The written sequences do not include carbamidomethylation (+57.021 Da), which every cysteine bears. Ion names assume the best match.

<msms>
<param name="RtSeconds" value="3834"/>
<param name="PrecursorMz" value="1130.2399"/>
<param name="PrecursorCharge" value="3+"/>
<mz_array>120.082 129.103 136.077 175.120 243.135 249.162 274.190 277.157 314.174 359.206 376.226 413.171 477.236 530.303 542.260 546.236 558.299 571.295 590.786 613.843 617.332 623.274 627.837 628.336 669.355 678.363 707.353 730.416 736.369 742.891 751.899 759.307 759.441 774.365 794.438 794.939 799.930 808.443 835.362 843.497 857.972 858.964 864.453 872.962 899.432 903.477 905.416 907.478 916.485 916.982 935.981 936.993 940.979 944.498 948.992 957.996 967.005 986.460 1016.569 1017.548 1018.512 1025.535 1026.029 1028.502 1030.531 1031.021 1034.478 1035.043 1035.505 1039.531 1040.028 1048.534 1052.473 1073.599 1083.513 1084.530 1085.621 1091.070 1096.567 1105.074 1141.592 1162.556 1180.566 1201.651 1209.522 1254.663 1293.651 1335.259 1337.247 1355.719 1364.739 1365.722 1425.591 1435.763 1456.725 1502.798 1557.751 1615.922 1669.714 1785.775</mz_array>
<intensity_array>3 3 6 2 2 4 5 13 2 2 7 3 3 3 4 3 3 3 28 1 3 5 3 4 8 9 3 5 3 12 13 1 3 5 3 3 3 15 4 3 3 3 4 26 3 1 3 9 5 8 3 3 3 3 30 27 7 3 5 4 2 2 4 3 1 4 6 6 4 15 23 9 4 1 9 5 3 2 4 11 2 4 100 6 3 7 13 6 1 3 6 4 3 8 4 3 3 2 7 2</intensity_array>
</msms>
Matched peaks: 120.082 = imm. F; 129.103 = y1-18; 136.077 = imm. Y; 243.135 = LE internal; 249.162 = YI-28 internal; 277.157 = YI internal; 477.236 = FLES internal; 542.260 = y9^2; 558.299 = PPSYI internal; 571.295 = b10^2; 590.786 = y10^2; 623.274 = y5; 627.837 = b11^2; 628.336 = b11^2+i; 669.355 = b12-18^2; 678.363 = b12^2; 736.369 = y6; 742.891 = b13-18^2; 751.899 = b13^2; 759.307 = b7; 799.930 = b14-17^2; 808.443 = b14^2; 864.453 = b15-17^2; 872.962 = b15^2; 899.432 = y7; 907.478 = b16-18^2; 916.485 = b16^2; 916.982 = b16^2+i; 957.996 = b17-18^2; 967.005 = b17^2; 986.460 = y8; 1028.502 = b9; 1039.531 = b18-18^2; 1040.028 = b18-17^2; 1048.534 = b18^2; 1083.513 = y9; 1096.567 = b19-17^2; 1105.074 = b19^2; 1141.592 = b10; 1162.556 = y10-18; 1180.566 = y10; 1254.663 = b11; 1293.651 = y11; 1355.719 = b12; 1456.725 = y12; 1502.798 = b13; 1557.751 = y13
Ranked matches: {"FSDSHNALRILTFLESTYIPPSYISEMEK": "99%"}
Elemental formula: C154H234N36O48S
Calculated mass: 3387.6697 Da
Error: +8.3 ppm
Explained intensity: 68%
Protein's organism: Homo sapiens
Neutral mass: 3387.698 Da
Stretches of unproven order: F1-A7, L8-R9, S25-K29

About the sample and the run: Sample origin: Homo sapiens. Digest: trypsin. Method used for fragmentation: HCD.